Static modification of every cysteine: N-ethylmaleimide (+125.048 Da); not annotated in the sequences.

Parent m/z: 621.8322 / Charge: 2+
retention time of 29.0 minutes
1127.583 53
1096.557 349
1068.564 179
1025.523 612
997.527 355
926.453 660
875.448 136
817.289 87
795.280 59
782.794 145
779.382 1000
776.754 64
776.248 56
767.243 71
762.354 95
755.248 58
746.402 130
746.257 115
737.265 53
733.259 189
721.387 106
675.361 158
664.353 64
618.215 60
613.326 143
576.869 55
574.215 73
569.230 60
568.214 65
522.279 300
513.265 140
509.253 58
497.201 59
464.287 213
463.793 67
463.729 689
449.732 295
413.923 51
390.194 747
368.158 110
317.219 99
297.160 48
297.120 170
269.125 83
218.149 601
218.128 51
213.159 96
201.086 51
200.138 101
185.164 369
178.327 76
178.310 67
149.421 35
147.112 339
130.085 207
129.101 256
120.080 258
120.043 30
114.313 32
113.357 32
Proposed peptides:
* RIHDAADFVAK (high)
Molecular formula: C55H87N17O16; Intensity explained: 69%; Precursor neutral mass: 1241.650 Da
Identified fragments:
  779.382 b7
  390.194 b7 2+
  463.729 b8 2+
  926.453 b8
  1025.523 b9
  218.149 y2
  997.527 a9
  1096.557 b10
  147.112 y1
  522.279 b4
  120.080 imm F
  129.101 y1-H2O
  464.287 y4
  130.085 y1-NH3
  1068.564 y10-H2O
  613.326 parent-NH3 2+
  513.265 b9 2+
  721.387 y7
  200.138 y2-H2O
  317.219 y3
  762.354 b7-NH3
  664.353 b6
  297.160 b5 2+

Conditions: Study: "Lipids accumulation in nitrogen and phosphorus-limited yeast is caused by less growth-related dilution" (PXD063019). Species listed for the study: Yarrowia lipolytica and Rhodotorula toruloides. Sample details: strain: IFO0880; material: cells; method: label-free data-dependent acquisition, Orbitrap Fusion Lumos. Digestion enzyme: trypsin. How were the ions fragmented? By HCD.